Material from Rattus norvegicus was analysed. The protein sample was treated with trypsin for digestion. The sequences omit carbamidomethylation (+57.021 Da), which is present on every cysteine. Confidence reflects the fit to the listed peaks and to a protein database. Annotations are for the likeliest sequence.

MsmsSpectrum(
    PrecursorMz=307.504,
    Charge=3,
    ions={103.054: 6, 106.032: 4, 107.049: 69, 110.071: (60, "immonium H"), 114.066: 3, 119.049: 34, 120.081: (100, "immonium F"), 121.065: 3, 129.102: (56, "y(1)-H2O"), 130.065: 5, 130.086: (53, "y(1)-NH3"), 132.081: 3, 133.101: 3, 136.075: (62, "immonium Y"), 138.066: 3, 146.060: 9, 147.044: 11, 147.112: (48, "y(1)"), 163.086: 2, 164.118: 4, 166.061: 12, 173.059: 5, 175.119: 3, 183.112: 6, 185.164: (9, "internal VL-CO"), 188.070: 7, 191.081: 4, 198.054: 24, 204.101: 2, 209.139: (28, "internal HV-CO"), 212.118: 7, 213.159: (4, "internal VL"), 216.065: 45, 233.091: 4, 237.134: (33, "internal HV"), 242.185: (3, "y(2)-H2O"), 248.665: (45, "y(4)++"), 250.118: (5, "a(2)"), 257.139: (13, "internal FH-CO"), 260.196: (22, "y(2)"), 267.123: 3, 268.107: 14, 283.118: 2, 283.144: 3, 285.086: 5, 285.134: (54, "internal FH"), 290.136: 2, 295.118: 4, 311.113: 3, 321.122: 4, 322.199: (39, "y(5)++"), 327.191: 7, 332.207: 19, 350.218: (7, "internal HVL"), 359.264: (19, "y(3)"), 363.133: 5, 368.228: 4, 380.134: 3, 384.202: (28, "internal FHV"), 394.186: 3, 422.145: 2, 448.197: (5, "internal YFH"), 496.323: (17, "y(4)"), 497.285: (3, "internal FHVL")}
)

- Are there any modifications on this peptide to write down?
  No, none to report.

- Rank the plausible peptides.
  NYFHVLK
Confidence: near certain, 99%